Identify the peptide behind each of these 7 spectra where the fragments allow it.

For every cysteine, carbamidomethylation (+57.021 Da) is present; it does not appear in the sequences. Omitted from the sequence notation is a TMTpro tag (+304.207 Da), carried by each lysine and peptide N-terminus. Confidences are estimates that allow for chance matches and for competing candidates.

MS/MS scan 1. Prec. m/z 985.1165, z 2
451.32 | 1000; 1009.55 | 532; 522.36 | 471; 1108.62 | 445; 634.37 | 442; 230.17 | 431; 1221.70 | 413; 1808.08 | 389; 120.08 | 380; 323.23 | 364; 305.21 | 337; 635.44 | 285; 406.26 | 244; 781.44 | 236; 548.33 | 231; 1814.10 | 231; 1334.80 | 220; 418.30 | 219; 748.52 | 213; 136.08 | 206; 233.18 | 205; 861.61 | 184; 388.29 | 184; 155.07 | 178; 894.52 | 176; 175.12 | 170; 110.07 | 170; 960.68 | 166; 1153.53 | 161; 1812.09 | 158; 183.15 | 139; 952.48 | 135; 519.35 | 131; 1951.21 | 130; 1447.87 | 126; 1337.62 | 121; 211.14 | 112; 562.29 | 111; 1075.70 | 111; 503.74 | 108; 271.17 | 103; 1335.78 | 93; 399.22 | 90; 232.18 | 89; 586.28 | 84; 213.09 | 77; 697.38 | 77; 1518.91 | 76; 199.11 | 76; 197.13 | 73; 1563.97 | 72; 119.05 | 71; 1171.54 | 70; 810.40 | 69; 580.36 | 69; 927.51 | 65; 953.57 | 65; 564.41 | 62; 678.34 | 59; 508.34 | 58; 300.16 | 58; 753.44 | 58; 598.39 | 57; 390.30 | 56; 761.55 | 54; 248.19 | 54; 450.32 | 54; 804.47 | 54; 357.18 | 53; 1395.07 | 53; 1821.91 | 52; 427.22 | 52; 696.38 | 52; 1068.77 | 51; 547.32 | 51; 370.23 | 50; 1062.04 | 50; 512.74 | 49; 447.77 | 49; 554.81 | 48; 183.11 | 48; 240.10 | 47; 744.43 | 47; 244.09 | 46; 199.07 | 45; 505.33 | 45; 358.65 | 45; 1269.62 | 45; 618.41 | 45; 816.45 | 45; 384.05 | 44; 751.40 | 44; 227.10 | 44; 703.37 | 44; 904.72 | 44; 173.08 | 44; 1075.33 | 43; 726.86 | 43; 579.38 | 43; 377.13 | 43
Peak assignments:
mz,ion
120.08,F immonium
305.21,cleaved tag
406.26,b1
451.32,y1
505.33,y2-NH3
519.35,b2
522.36,y2
618.41,y3-NH3
634.37,b3
635.44,y3
748.52,y4
753.44,a4
781.44,b4
861.61,y5
894.52,b5
960.68,y6
1009.55,b6
1075.70,y7
1108.62,b7
1221.70,b8
1334.80,b9
1447.87,b10
1518.91,b11
1563.97,y11
Top hit: TIDFIDVLLLAK, almost certain
Source protein: Cytochrome P450 4F22-like (LOC103054301, A0A9F3QUB9)

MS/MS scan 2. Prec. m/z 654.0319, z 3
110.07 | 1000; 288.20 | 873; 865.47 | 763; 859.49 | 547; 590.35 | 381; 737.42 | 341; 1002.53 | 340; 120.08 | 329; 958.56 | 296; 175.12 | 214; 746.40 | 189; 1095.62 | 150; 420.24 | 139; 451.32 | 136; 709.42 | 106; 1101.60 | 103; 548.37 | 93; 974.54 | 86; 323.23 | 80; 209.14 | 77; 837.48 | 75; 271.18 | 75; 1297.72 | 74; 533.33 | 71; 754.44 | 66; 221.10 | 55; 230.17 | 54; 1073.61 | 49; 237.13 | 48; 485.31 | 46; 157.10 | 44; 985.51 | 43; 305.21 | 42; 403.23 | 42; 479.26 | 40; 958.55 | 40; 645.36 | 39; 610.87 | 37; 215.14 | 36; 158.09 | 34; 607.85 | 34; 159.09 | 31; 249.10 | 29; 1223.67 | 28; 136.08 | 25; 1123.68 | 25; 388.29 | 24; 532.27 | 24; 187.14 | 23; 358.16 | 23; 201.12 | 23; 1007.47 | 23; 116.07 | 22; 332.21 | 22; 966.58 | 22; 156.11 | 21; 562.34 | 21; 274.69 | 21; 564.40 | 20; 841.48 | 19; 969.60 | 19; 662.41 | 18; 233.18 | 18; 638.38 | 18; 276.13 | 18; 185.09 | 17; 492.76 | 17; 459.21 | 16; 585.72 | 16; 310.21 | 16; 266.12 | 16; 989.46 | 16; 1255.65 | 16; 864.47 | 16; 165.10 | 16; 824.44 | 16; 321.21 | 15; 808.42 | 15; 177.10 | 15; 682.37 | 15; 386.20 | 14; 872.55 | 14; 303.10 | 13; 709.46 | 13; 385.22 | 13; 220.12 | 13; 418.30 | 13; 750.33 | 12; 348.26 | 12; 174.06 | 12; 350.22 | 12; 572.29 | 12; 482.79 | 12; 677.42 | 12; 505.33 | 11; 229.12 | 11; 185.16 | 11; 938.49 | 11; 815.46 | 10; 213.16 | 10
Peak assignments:
mz,ion
110.07,H immonium
120.08,F immonium
158.09,y1-NH3
175.12,y1
185.16,internal VL-CO
187.14,internal LT-CO
201.12,internal DI-CO
209.14,internal HV-CO
213.16,internal VL
215.14,internal LT
229.12,internal DI
237.13,internal HV
266.12,internal QH
271.18,y2-NH3
276.13,internal FQ
288.20,y2
305.21,cleaved tag
350.22,internal HVL
358.16,internal IED
385.22,y3-H2O
386.20,y3-NH3
403.23,y3
420.24,b1
459.21,internal TIED
492.76,b6-H2O²⁺
505.33,a2
532.27,y4
533.33,b2
590.35,b3
607.85,b8²⁺
645.36,y5
709.42,a4
737.42,b4
746.40,y6
837.48,a5
841.48,y7-H2O
859.49,y7
865.47,b5
958.56,y8
974.54,a6
985.51,b6-NH3
1002.53,b6
1073.61,a7
1095.62,y9
1101.60,b7
1223.67,y10
1297.72,b9-H2O
Top hit: DLGFQHVLTIEDIR, almost certain
Source protein: Haloacid dehalogenase-like hydrolase domain-containing 5 (HDHD5, A0A9F2RAV0)

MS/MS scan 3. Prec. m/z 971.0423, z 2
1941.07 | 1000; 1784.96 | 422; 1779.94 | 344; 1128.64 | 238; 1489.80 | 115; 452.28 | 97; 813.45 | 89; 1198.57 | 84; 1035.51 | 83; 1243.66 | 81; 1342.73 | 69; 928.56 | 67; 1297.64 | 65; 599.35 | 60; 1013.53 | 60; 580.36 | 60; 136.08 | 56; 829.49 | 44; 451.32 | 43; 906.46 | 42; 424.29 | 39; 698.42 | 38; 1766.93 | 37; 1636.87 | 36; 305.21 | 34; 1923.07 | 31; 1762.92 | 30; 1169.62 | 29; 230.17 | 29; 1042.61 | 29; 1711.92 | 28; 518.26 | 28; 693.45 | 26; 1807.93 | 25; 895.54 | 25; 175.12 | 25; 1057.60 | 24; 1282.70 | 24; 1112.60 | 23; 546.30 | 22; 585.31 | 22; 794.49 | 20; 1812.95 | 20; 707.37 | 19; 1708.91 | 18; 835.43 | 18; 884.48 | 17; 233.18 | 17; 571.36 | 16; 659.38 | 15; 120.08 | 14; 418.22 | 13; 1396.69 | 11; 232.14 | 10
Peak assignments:
mz,ion
120.08,F immonium
175.12,y1
232.14,y2
305.21,cleaved tag
424.29,a1
452.28,b1
546.30,y5
571.36,a2
599.35,b2
659.38,y6
698.42,b3
813.45,b4
829.49,y8
884.48,b5
928.56,y9
1013.53,b6
1057.60,y10
1112.60,b7
1128.64,y11
1169.62,b8
1243.66,y12
1282.70,b9
1342.73,y13
1489.80,y14
1941.07,p
Top hit: FFVDAEVGLLSQVGR, almost certain
Source protein: von Willebrand factor A domain-containing protein 7-like (LOC112541839, A0A9F5J7N9)

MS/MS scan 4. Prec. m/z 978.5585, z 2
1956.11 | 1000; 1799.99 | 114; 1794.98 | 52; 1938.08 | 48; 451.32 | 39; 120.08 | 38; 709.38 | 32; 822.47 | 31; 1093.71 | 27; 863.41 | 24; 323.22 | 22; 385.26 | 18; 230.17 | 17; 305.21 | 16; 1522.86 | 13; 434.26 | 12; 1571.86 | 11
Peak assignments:
mz,ion
305.21,cleaved tag
385.26,y3
434.26,b1
863.41,b5
1093.71,y9
1522.86,y13
1571.86,b11
1956.11,p
Top hit: EENADILQQLLPLR, about even

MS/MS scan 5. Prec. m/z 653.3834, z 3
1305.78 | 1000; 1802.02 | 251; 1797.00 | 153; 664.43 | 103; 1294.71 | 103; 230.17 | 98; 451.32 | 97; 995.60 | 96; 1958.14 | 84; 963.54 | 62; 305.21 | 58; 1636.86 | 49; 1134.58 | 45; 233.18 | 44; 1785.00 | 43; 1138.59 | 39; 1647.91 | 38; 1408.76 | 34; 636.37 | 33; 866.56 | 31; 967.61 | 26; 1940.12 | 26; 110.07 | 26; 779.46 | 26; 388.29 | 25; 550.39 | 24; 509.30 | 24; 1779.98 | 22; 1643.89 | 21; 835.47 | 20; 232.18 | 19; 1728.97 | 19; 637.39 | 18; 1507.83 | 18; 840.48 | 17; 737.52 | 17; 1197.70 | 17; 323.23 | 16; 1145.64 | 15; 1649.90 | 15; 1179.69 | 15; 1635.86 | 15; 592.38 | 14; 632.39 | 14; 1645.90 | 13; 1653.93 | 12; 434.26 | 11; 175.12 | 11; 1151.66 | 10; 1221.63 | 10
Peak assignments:
mz,ion
305.21,cleaved tag
451.32,y1
737.52,b1
866.56,b2
963.54,y6
967.61,a3
995.60,b3
1221.63,y8
1507.83,b8
1958.14,p
Top hit: KEEPEQTGK, highly likely
Source protein: LOW QUALITY PROTEIN: myosin-1 (MYH1, A0A9F5MNK1)

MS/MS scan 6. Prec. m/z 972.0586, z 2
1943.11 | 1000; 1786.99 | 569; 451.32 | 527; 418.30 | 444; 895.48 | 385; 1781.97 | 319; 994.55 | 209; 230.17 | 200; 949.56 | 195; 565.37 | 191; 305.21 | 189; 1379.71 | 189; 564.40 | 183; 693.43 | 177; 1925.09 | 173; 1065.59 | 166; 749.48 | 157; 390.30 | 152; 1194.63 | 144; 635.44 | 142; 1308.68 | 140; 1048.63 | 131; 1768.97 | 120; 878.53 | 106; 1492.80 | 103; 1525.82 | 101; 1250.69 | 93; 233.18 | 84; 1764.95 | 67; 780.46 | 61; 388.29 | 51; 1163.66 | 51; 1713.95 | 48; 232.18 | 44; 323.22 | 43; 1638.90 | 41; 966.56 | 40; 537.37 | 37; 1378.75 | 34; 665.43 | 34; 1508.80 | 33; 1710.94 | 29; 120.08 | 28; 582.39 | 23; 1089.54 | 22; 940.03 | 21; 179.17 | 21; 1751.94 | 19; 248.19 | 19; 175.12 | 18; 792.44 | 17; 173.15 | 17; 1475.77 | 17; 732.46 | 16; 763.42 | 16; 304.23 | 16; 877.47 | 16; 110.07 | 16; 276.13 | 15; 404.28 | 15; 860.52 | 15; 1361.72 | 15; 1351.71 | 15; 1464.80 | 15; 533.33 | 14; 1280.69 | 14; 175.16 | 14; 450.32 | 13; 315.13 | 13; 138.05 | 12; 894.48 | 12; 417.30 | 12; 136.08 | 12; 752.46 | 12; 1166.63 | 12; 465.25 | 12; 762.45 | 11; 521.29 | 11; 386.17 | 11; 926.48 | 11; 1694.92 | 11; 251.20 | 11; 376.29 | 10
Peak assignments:
mz,ion
120.08,F immonium
276.13,internal FQ
305.21,cleaved tag
315.13,internal AEN
386.17,internal AENA
390.30,a1
418.30,b1
451.32,y1
537.37,a2
564.40,y2
565.37,b2
635.44,y3
665.43,a3
693.43,b3
732.46,y4-NH3
749.48,y4
752.46,a4
762.45,b4-H2O
763.42,y11²⁺
780.46,b4
860.52,y5-H2O
877.47,b5-H2O
878.53,y5
895.48,b5
949.56,y6
966.56,a6
994.55,b6
1048.63,y7
1065.59,b7
1163.66,y8
1166.63,a8
1194.63,b8
1250.69,y9
1280.69,a9
1308.68,b9
1378.75,y10
1379.71,b10
1464.80,a11
1475.77,b11-NH3
1492.80,b11
1508.80,y11-NH3
1525.82,y11
1943.11,p
Top hit: LFQSDVAENALK, almost certain
Source protein: Arginine-hydroxylase NDUFAF5, mitochondrial (NDUFAF5, A0A9F2N711)

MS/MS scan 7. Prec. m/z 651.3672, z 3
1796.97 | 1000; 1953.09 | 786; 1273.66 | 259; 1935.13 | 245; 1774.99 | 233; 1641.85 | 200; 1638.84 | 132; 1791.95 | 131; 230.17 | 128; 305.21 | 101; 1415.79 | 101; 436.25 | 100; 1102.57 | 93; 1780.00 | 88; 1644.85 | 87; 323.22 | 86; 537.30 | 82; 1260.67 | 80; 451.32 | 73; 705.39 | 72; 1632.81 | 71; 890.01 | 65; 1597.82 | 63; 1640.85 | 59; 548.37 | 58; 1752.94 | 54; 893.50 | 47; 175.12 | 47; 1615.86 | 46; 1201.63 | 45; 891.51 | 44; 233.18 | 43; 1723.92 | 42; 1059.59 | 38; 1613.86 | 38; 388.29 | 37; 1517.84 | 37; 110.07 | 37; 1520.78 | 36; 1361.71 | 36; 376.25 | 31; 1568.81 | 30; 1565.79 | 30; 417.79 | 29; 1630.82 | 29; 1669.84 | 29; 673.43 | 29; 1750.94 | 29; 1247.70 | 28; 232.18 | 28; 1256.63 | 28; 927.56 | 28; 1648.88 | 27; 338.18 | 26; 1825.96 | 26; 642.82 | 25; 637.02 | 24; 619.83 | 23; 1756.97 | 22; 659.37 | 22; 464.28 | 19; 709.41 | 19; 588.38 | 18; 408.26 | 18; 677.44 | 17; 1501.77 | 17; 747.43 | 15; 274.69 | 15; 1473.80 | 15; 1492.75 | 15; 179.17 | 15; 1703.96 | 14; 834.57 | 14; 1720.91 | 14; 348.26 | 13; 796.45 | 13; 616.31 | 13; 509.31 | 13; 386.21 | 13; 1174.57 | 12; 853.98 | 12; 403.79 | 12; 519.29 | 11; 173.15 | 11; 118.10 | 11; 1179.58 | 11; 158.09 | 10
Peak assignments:
mz,ion
305.21,cleaved tag
408.26,a1
436.25,b1
451.32,y1
509.31,a2
519.29,b2-H2O
537.30,b2
705.39,b4
709.41,y4
796.45,y5
893.50,y6
1059.59,b7
1247.70,y9
1415.79,y11
1501.77,b12
Top hit: MTPAPTRPSGSNK, highly likely
Source protein: Coatomer subunit delta (ARCN1, A0A9F2KUM3)

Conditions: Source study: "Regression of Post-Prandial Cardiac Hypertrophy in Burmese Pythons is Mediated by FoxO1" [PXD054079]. The sample was obtained from Python bivittatus. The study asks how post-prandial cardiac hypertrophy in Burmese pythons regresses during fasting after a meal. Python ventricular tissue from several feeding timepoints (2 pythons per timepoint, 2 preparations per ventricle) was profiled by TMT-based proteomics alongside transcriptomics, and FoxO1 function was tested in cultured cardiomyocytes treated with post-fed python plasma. Protease for the digest: trypsin. Acquisition was done on Q Exactive HF-X. Peaks come from MaxQuant's processed lists, in which most multiply charged fragments are given as 1+.